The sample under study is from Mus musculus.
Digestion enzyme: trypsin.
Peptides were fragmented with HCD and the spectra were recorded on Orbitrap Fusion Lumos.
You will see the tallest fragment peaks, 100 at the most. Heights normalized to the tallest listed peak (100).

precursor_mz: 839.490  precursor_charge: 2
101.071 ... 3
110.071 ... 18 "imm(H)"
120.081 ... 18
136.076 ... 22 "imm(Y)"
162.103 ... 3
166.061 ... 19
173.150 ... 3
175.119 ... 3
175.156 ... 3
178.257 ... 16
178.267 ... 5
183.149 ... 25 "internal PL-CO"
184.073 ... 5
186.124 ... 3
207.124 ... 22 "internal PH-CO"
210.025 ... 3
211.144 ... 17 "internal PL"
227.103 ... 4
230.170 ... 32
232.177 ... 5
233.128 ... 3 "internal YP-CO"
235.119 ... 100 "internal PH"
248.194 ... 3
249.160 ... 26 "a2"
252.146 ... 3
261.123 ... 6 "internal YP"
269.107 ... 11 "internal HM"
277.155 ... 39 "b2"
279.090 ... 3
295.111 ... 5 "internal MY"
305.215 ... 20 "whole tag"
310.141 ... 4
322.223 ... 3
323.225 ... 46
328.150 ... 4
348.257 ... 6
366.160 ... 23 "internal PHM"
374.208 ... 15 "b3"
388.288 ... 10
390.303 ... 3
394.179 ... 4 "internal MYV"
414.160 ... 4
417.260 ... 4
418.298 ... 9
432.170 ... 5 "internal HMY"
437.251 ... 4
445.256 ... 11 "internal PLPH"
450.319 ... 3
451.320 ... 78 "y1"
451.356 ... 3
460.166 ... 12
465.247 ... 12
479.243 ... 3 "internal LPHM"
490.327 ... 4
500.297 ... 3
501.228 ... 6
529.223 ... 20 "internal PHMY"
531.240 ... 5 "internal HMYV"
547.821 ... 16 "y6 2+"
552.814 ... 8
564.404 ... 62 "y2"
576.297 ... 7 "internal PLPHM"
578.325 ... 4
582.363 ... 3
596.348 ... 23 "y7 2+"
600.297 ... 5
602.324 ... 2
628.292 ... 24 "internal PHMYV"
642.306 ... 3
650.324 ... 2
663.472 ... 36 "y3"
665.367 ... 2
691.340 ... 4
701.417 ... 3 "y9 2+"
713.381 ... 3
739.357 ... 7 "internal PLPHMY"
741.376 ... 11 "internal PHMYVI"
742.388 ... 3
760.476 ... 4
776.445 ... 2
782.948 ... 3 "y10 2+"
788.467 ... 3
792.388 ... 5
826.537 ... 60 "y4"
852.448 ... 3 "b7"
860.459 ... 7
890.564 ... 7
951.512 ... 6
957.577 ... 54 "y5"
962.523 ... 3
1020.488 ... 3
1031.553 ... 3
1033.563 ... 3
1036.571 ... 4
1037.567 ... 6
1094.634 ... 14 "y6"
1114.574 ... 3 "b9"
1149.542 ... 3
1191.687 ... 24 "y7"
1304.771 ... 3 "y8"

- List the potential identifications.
  IYPLPHMYVIK(+304.21)
Match confidence: high, 99%

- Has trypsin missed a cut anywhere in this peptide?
  No.

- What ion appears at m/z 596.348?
  m/z 596.348 is y7 2+: the last 7 residues (PHMYVIK), charge 2+.

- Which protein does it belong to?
  Succinate dehydrogenase [ubiquinone] iron-sulfur subunit, mitochondrial (Sdhb, Q9CQA3), residues 129 to 139.

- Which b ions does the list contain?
  b2, b3, b7 and b9.